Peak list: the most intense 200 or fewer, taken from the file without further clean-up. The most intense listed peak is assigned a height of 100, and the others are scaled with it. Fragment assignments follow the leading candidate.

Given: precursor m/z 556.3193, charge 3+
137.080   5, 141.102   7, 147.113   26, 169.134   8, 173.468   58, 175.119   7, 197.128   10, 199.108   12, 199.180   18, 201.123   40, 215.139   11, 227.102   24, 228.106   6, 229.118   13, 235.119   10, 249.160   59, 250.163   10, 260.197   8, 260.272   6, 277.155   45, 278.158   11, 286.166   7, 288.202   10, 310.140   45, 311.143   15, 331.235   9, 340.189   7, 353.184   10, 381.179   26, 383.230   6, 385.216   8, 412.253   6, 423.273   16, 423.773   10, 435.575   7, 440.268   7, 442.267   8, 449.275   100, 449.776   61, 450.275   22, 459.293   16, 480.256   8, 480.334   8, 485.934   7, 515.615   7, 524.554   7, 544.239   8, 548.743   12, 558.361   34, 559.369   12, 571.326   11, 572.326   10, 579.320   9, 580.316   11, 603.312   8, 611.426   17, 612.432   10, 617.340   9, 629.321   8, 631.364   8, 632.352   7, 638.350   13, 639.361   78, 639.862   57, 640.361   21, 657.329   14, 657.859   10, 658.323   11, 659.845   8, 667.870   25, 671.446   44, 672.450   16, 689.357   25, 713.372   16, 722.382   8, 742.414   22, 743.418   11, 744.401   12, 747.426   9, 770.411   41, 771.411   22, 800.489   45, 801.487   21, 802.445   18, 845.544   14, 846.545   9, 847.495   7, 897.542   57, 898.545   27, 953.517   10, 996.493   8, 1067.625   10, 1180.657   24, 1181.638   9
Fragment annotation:
m/z 147.113: y1
m/z 199.108: internal PE-28
m/z 227.102: internal PE
m/z 228.106: internal PE 13C
m/z 249.160: a2
m/z 250.163: a2 13C
m/z 260.197: y2
m/z 277.155: b2
m/z 278.158: b2 13C
m/z 310.140: internal PPD
m/z 311.143: internal PPD 13C
m/z 331.235: y3
m/z 340.189: internal PEL
m/z 381.179: internal PPDA
m/z 412.253: internal LVQA
m/z 440.268: y8-18^2
m/z 442.267: y4-17
m/z 449.275: y8^2
m/z 449.776: y8^2 13C
m/z 450.275: y8^2 13C2
m/z 459.293: y4
m/z 558.361: y5
m/z 559.369: y5 13C
m/z 638.350: internal PELVQA
m/z 639.361: y12^2
m/z 639.862: y12^2 13C
m/z 640.361: y12^2 13C2
m/z 671.446: y6
m/z 672.450: y6 13C
m/z 742.414: a7
m/z 743.418: a7 13C
m/z 770.411: b7
m/z 771.411: b7 13C
m/z 800.489: y7
m/z 801.487: y7 13C
m/z 897.542: y8
m/z 898.545: y8 13C
m/z 1180.657: y11
Proposed peptides:
#1 YLLPPDAPELVQAIK - secure, 99%
Chemical formula: C79H127N17O22
Intensity explained: 62%
Cleavages seen: 11 of 14
Order not fixed by the main ion series: Y1-L2, P5-A7

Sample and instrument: This sample is of Sus scrofa origin. Sample conditions: material: vocal fold; treatment: native (not decellularized). The digest was prepared with trypsin. Recorded on Orbitrap Fusion.